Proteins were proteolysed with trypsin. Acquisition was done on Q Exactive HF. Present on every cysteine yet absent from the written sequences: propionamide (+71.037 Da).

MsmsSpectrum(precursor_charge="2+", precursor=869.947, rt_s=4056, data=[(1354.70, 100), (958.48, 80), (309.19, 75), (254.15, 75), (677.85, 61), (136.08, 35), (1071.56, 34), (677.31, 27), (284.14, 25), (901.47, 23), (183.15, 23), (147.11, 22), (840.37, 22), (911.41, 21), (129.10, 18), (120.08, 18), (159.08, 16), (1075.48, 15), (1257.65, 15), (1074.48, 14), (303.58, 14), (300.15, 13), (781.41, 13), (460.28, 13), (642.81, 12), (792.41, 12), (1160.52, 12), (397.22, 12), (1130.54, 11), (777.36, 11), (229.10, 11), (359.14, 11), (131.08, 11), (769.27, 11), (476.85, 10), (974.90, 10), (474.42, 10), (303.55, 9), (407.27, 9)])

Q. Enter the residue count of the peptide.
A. 16 amino acid residues.

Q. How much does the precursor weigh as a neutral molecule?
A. 1737.879 Da, obtained as 2 × (m/z − 1.00728).

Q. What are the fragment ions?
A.
mz,ion
147.11,y1 +K
460.28,y4 +EAI
901.47,y8
958.48,y9 +G
1071.56,y10 +L
1257.65,y11 +W
1354.70,y12 +P
677.85,y12 2+
254.15,b3 +VGP
781.41,b7
129.10,a2
229.10,PM internal
284.14,PW internal
397.22,PWL internal

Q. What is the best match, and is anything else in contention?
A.
1) VGPMPWLGPQTDEAIK [99%]

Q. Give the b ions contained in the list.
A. b3 and b7.

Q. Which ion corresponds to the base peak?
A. m/z 1354.70 is due to y12, that is, the last 12 residues (PWLGPQTDEAIK), charge 1+.

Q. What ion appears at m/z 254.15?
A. m/z 254.15 represents b3, namely the first 3 residues (VGP), charge 1+.